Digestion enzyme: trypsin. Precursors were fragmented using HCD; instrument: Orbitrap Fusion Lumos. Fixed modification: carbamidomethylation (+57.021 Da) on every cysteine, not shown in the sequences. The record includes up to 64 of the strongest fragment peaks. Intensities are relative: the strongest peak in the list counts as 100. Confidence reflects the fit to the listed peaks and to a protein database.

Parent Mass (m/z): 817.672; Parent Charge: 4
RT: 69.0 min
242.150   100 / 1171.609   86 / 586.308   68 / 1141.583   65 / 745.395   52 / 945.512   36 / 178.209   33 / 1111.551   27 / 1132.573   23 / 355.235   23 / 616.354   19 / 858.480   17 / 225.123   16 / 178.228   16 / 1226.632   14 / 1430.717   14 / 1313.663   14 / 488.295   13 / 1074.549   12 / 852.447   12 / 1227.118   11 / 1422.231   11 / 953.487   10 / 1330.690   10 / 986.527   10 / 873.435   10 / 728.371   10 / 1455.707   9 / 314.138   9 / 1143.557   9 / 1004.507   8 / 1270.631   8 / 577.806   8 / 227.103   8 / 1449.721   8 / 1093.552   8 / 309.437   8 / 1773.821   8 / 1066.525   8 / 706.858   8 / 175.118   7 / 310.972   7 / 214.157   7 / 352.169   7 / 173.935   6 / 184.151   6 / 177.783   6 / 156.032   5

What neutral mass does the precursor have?
In daltons, 3266.659, from (m/z − 1.00728) × 4.

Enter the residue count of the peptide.
A total of 29 residues.

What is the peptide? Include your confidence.
#1 IQIASESSGIPERPCVLTGTPESIEQAK[+114.0429]R | 0.99

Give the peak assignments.
242.150 (b2), 1171.609 (y9), 586.308 (y9^2), 1141.583 (y19^2), 745.395 (y5), 945.512 (y7), 1132.573 (y19-H2O^2), 355.235 (b3), 616.354 (y4), 858.480 (y6), 225.123 (b2-NH3), 1226.632 (y21^2), 1430.717 (y12), 1313.663 (y23^2), 488.295 (y3), 1074.549 (y8), 986.527 (b10), 873.435 (b9), 728.371 (y5-NH3), 314.138 (int PES), 227.103 (int PE), 706.858 (y12-H2O^2), 175.118 (y1), 214.157 (a2)

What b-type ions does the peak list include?
b2, b3, b9 and b10.

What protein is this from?
Far upstream element-binding protein 3 (FUBP3, Q96I24), residues 111 to 139.